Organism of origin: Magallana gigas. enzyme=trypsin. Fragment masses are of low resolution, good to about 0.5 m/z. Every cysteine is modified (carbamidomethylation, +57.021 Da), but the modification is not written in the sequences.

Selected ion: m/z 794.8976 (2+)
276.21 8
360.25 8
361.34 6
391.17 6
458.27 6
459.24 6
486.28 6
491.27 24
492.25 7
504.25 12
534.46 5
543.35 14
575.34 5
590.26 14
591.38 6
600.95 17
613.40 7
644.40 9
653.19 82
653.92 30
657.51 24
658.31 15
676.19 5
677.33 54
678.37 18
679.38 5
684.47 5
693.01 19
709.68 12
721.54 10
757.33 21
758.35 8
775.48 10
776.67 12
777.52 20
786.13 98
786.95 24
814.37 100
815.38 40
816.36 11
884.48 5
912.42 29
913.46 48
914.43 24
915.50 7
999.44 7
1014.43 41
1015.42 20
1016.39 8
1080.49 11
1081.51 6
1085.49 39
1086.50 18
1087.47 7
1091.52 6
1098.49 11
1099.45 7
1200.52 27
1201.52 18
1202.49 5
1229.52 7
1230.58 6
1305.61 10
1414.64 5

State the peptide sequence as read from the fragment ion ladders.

For the precursor at m/z 794.8976 in charge state 2+, the neutral mass is 1587.781 Da.

Start at 19.018 (water plus a proton) and follow the y series from the C-terminus:
y? 360.25: +341.23 = an unassigned stretch
y? 491.27: +131.02 = M
y? 590.26: +98.99 = V
y? 677.33: +87.07 = S
y? 814.37: +137.04 = H
y? 913.46: +99.09 = V
y? 1014.43: +100.97 = T
y? 1085.49: +71.06 = A
y? 1200.52: +115.03 = D
Gap from the last y ion to MH+: 388.27 = an unassigned stretch

b series, N-terminal end first, starting from the mass of a proton (1.007):
b? 276.21: +275.20 = maybe C(+57.02) + D, or F + K/Q, or K/Q + M(+15.99); order not shown
b? 504.25: +228.04 = maybe D + L/I, or E + V, or M + P, or N + N; order not shown
b? 575.34: +71.09 = A
b? 676.19: +100.85 = T
b? 775.48: +99.29 = V
b? 912.42: +136.94 = H
b? 999.44: +87.02 = S
b? 1098.49: +99.05 = V
b? 1229.52: +131.03 = M
b? 1414.64: +185.12 = maybe A + N, or G + K/Q; order not shown
From: last b ion; to: whole peptide (MH+ - H2O); difference: 156.14 = R

The complement of y 1200.52 lies 113.07 from b 276.21: L/I

The steps fix [275.20]LDATVHSVM[185.12]R, where a mass stands for residues that they leave open. L = Leu or Ile.

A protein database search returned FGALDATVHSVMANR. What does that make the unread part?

275.20 Da is FGA, whose residues add up to 275.127.
185.12 Da is AN, whose residues add up to 185.080.
Calculated mass 1587.783 Da; observed 1587.781 Da.

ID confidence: secure
Fragment matches:
  276.21 b3
  360.25 y3
  486.28 b5-H2O
  491.27 y4
  492.25 y4 M+1
  504.25 b5
  543.35 y10 2+
  575.34 b6
  590.26 y5
  591.38 y5 M+1
  600.95 y11 2+
  657.51 y12 2+
  676.19 b7
  677.33 y6
  678.37 y6 M+1
  693.01 y13 2+
  721.54 y14 2+
  757.33 b8-H2O
  775.48 b8
  786.13 p-H2O 2+
  814.37 y7
  815.38 y7 M+1
  884.48 a9
  912.42 b9
  913.46 y8
  914.43 y8 M+1
  999.44 b10
  1014.43 y9
  1015.42 y9 M+1
  1080.49 b11-H2O
  1085.49 y10
  1086.50 y10 M+1
  1098.49 b11
  1099.45 b11 M+1
  1200.52 y11
  1201.52 y11 M+1
  1229.52 b12
  1230.58 b12 M+1
  1414.64 b14